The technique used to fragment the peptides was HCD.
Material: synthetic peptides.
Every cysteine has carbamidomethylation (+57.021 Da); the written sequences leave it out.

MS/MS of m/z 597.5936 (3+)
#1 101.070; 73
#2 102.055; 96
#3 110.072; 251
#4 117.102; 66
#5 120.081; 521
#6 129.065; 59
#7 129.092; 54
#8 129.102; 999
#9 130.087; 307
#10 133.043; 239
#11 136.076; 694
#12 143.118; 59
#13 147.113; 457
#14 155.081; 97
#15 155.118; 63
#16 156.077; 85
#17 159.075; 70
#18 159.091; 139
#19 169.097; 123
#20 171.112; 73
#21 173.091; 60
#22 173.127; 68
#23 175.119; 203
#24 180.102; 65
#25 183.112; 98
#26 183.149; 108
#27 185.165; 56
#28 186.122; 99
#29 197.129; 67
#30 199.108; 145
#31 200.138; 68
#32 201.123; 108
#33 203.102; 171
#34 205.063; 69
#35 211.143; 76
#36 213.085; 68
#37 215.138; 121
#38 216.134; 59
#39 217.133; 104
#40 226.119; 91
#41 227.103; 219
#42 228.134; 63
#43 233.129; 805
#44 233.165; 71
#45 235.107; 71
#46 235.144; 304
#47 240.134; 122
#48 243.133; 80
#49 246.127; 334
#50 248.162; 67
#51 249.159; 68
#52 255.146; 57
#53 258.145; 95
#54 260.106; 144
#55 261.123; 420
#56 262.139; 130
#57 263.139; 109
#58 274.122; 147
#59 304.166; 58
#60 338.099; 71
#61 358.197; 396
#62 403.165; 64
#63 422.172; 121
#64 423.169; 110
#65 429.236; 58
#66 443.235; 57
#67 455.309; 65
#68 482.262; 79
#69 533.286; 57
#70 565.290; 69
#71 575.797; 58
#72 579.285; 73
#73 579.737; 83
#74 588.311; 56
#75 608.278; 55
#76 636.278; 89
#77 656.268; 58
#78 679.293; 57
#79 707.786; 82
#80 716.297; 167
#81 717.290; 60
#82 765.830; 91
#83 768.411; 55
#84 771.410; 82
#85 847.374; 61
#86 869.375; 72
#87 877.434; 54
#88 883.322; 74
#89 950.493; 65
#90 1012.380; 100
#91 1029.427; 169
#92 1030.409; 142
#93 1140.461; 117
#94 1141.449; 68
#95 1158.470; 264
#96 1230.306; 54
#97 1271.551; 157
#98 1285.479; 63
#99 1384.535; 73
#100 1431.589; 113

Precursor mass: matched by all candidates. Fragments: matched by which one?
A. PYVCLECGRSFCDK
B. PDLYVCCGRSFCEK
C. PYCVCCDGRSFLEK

Option: A; peptide: PYVCLECGRSFCDK.

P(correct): 0.99
What each peak is: y1-H2O at 129.102 | a2 at 233.129 | immonium Y at 136.076 | immonium F at 120.081 | y1 at 147.113 | b2 at 261.123 | y1-NH3 at 130.087 | y9 at 1158.470 | immonium C(cam) at 133.043 | y8 at 1029.427 | y11++ at 716.297 | y10 at 1271.551 | y2 at 262.139 | y3 at 422.172 | y9-H2O at 1140.461 | y11 at 1431.589 | int YVC at 423.169 | immonium E at 102.055 | y12++ at 765.830 | y10++ at 636.278 | y9++ at 579.737 | y11-NH3++ at 707.786 | y9-NH3 at 1141.449 | int CLE at 403.165 | y5 at 656.268